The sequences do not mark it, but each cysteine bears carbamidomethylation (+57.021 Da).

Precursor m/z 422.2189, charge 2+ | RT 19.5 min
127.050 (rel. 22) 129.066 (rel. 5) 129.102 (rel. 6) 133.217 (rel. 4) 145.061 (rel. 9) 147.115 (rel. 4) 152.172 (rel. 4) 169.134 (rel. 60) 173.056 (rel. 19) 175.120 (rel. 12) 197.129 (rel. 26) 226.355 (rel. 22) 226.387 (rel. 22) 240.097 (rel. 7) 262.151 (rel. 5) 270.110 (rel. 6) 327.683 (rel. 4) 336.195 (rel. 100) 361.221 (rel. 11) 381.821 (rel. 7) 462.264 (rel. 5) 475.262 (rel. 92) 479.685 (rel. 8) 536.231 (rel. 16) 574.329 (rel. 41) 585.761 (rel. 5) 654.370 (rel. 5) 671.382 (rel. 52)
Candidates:
- GDPVNVSR: firm
Modifications: none
Precursor neutral mass: 842.423 Da
Stretches of unproven order: G1-D2
Fragment matches: 175.120 [y1]; 262.151 [y2]; 361.221 [y3]; 475.262 [y4]; 574.329 [y5]; 671.382 [y6]; 336.195 [y6++]; 173.056 [b2]; 270.110 [b3]; 327.683 [y6-NH3++]; 145.061 [a2]; 169.134 [int(PV-CO)]; 197.129 [int(PV)]

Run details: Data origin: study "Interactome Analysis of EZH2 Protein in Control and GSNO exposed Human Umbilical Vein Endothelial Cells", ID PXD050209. Taxon: Homo sapiens. The study asks how S-nitrosylation of EZH2 changes its protein interaction partners in endothelial cells. EZH2 was immunoprecipitated from human umbilical vein endothelial cells, either untreated or exposed to the nitric oxide donor GSNO, and co-purified proteins were identified by LC-MS/MS. Conditions of this sample: strain: HUVEC; material: endothelial cell lysate; extract: EZH2 immunoprecipitate. Protease: trypsin. The fragmentation method was HCD, and the measurements were made on Orbitrap Exploris 240.